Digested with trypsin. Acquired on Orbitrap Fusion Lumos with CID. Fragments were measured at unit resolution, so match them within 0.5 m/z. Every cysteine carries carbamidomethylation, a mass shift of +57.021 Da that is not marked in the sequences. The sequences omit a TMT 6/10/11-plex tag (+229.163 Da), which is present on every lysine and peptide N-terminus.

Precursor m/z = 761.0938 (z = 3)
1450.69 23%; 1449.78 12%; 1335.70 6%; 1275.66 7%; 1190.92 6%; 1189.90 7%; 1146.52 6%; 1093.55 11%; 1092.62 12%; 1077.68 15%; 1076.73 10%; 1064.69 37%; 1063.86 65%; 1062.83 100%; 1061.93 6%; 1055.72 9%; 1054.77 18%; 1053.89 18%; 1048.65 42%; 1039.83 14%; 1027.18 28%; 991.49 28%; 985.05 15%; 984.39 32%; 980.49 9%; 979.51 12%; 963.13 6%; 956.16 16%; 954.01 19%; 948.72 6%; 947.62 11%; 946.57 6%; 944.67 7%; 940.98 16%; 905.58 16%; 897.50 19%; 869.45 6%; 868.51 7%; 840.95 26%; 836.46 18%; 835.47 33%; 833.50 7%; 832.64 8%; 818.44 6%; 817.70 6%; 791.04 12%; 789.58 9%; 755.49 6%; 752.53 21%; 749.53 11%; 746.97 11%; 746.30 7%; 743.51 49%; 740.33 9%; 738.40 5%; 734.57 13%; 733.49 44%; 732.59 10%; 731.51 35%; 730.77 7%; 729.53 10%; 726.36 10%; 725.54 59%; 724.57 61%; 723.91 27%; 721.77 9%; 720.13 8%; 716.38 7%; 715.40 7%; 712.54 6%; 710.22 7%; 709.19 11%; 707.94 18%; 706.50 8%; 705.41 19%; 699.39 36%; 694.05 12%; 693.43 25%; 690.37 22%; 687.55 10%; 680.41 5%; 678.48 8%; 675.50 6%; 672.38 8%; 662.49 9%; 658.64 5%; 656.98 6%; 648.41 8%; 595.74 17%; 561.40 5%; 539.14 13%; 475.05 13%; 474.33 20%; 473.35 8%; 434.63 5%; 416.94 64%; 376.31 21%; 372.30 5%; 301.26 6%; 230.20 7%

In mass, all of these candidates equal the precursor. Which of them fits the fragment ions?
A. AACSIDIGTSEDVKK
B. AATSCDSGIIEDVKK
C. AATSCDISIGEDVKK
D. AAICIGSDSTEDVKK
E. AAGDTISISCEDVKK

AATSCDSGIIEDVKK, option B.

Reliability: almost certain, 99%
Annotated peaks:
* 376.31 = y1
* 733.49 = y2
* 832.64 = y3
* 416.94 = y3 2+
* 947.62 = y4
* 474.33 = y4 2+
* 1076.73 = y5
* 539.14 = y5 2+
* 1189.90 = y6
* 680.41 = y8 2+
* 723.91 = y9 2+
* 991.49 = y14 2+
* 301.26 = b1
* 372.30 = b2
* 473.35 = b3
* 835.47 = b6
* 979.51 = b8
* 1092.62 = b9
* 1449.78 = b12
* 946.57 = y13-H2O 2+
* 944.67 = b14-H2O 2+
* 734.57 = y2 iso1
* 836.46 = b6 iso1
* 948.72 = y4 iso1
* 980.49 = b8 iso1